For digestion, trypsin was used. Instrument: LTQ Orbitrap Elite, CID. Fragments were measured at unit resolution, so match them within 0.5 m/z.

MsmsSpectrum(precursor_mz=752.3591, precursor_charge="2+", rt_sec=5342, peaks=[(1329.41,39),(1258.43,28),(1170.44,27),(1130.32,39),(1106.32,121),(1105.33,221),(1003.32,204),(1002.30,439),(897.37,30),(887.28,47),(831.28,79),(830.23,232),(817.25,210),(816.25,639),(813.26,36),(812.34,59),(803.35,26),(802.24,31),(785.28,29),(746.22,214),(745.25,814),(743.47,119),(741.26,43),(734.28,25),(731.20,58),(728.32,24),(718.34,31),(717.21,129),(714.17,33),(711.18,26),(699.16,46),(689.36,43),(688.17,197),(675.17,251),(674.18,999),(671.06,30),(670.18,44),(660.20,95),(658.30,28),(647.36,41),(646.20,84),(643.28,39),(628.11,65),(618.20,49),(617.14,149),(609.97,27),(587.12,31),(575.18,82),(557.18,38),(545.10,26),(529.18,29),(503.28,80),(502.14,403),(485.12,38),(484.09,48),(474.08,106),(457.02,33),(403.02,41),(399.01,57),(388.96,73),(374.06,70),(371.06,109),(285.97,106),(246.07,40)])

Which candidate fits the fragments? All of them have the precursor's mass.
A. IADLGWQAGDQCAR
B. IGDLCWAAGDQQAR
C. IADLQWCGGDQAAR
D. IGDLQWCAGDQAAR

Choice B, IGDLCWAAGDQQAR. The counts of b and y ions that match are 4 for A, 18 for B, 9 for C and 11 for D.

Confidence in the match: 99%
Ions assigned:
mz,ion
246.07,y2
285.97,b3
371.06,a4
374.06,y3
399.01,b4
474.08,a5
502.14,y4 or b5
617.14,y5
618.20,y5 isotope
660.20,a6
670.18,b6-H2O
674.18,y6
675.17,y6 isotope
688.17,b6
689.36,b6 isotope
731.20,a7
741.26,b7-H2O
743.47,p-H2O 2+
745.25,y7
746.22,y7 isotope
802.24,a8
812.34,b8-H2O
813.26,b8-H2O isotope
816.25,y8
817.25,y8 isotope
830.23,b8
831.28,b8 isotope
887.28,b9
1002.30,y9
1003.32,y9 isotope
1105.33,y10
1106.32,y10 isotope
1130.32,b11
1258.43,b12
1329.41,b13